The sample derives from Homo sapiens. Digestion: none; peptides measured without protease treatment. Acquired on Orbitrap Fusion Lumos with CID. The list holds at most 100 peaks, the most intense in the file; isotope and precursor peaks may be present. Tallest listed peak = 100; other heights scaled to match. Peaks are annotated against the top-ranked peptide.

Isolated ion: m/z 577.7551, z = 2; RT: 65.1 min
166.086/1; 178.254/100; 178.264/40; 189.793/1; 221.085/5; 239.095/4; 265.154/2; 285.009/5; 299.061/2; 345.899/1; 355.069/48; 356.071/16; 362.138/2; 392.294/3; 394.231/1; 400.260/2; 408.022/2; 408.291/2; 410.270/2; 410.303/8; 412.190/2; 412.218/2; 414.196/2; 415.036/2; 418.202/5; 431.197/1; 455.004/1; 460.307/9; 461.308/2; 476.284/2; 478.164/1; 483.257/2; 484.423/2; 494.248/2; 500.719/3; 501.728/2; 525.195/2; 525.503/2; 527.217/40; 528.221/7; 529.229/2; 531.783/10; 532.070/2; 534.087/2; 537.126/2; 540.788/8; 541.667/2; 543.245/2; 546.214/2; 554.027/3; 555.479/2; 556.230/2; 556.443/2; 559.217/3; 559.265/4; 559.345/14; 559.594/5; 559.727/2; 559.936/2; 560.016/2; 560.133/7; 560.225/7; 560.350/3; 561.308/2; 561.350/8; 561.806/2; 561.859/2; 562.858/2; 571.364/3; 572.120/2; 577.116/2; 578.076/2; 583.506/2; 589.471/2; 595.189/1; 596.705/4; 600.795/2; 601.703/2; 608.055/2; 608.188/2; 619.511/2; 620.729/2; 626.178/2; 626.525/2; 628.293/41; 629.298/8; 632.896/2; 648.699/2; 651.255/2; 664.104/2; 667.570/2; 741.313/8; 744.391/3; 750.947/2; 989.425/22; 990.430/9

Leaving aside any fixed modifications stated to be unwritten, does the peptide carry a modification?
Yes, it has oxidation on M8.

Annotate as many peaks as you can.
b6 (628.293); y4 (527.217); b9 (989.425); b9 13C (990.430); b6 13C (629.298); y6 (741.313); y4 13C (528.221); internal VDM[+15.9949] (362.138); y3 (412.190); y2 (265.154); y4 13C2 (529.229); b4 (414.196); y1 (166.086)

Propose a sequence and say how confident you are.
GVEQDVDM[+15.9949]VF
Conf.: 0.99

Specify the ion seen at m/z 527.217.
That's y4 at m/z 527.217, in other words the last 4 residues (DMVF), charge 1+.

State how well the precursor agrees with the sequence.
Error in ppm: -0.4 (calculated m/z 577.7553).